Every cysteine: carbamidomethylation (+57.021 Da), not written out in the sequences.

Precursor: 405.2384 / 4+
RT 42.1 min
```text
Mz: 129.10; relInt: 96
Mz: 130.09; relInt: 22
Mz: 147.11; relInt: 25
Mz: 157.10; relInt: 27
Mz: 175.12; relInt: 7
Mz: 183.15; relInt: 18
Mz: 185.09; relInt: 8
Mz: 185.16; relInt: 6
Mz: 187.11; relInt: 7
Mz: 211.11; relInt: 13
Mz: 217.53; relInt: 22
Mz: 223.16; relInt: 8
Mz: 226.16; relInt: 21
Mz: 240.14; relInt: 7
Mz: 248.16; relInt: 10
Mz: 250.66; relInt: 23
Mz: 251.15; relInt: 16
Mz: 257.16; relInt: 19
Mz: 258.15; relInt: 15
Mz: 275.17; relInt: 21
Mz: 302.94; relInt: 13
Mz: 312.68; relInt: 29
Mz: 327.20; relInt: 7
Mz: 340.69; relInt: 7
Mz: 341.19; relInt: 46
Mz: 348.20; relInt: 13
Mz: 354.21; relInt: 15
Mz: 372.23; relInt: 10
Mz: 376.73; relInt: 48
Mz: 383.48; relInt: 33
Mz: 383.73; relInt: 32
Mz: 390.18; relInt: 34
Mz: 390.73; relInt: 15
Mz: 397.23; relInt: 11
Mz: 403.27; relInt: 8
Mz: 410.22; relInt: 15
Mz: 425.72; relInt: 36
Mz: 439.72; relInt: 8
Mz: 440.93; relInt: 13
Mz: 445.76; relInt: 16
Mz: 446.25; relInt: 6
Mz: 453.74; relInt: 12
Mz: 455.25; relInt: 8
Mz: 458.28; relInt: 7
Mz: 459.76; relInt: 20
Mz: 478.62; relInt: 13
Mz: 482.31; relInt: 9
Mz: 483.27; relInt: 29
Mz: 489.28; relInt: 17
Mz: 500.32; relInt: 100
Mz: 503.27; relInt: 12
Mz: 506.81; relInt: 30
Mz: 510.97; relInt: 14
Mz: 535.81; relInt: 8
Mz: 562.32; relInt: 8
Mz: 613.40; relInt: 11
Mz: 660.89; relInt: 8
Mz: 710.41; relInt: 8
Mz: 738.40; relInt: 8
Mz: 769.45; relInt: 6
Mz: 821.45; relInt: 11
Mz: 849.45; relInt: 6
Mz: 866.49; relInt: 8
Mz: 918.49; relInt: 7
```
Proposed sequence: SPLHIKDDVLPKQK (0.99)
Modified residues: none; Chemical formula: C73H124N20O21; Theoretical neutral mass: 1616.9250 Da; Mass error: -0.3 ppm; Matched intensity: 48%; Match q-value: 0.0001; From protein: Telomere-associated protein RIF1 (RIF1, Q5UIP0); Order taken from the database: H4-I5, K6-D8
Ion assignments: {"500.32": "y4", "129.10": "y1-H2O", "383.48": "y13++++", "383.73": "y13++++ M+1", "157.10": "a2", "147.11": "y1", "250.66": "y4++", "130.09": "y1-NH3", "275.17": "y2", "257.16": "y2-H2O", "354.21": "int(PKQ)", "258.15": "y2-NH3", "510.97": "y13+++", "478.62": "y12+++", "440.93": "y11+++", "348.20": "int(PLH)", "503.27": "b9++", "453.74": "b8++", "613.40": "y5", "482.31": "y4-H2O", "403.27": "y3", "185.09": "b2", "535.81": "y9++", "660.89": "y11++"}

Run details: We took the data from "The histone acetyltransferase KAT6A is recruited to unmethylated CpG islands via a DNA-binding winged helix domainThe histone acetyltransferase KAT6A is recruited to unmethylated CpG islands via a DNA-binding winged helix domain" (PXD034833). Sample from Homo sapiens. Digestion protease: trypsin. Mass spectrometer: Q Exactive HF. Fragmentation method: HCD.